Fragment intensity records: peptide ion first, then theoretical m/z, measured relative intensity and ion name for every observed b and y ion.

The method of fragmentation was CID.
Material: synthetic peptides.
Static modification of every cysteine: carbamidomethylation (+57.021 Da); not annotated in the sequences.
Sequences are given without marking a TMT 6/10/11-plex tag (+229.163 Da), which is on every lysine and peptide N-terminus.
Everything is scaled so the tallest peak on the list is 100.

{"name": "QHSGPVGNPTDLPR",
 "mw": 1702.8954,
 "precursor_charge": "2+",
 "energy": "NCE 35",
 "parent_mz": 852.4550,
 "mz": [272.172, 358.229, 385.256, 446.746, 495.288, 500.283, 503.767, 552.293, 561.799, 582.320, 601.330, 602.817, 605.315, 639.341, 660.331, 673.844, 698.383, 716.873, 736.394, 765.399, 812.426, 835.462, 869.448, 892.484, 968.516, 1006.527, 1065.569, 1103.579, 1122.590, 1204.627, 1209.622, 1319.654, 1346.681, 1432.738, 1529.791],
 "abundance": [6, 26, 74, 1, 23, 4, 7, 5, 2, 20, 2, 1, 2, 17, 19, 12, 28, 6, 3, 5, 15, 26, 19, 8, 2, 35, 22, 2, 40, 2, 43, 100, 37, 12, 4],
 "annotation": ["y2", "b1", "y3", "b7^2", "b2", "y4", "b8^2", "b9^2", "y11^2", "b3", "y5", "b10^2", "y12^2", "b4", "b11^2", "y13^2", "y6", "b12^2", "b5", "b13^2", "y7", "b6", "y8", "b7", "y9", "b8", "y10", "b9", "y11", "b10", "y12", "b11", "y13", "b12", "b13"]}

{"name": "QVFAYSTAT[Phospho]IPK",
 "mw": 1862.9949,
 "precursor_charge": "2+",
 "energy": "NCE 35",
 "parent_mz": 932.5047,
 "mz": [358.229, 376.276, 457.297, 473.328, 586.413, 604.366, 675.403, 767.427, 838.464, 1026.546, 1097.583, 1189.607, 1391.681, 1488.734],
 "abundance": [2, 6, 3, 36, 9, 4, 5, 2, 100, 5, 5, 1, 1, 1],
 "annotation": ["b1", "y1", "b2", "y2", "y3", "b3", "b4", "y4", "y5", "y7", "b8", "y8", "b10", "b11"]}

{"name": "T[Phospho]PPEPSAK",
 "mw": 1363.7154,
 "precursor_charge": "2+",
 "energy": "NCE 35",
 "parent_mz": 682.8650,
 "mz": [376.276, 411.184, 477.777, 508.237, 631.398, 734.332, 760.440, 857.493, 954.546],
 "abundance": [2, 42, 6, 1, 10, 4, 1, 2, 100],
 "annotation": ["y1", "b1", "y7^2", "b2", "y4", "b4", "y5", "y6", "y7"]}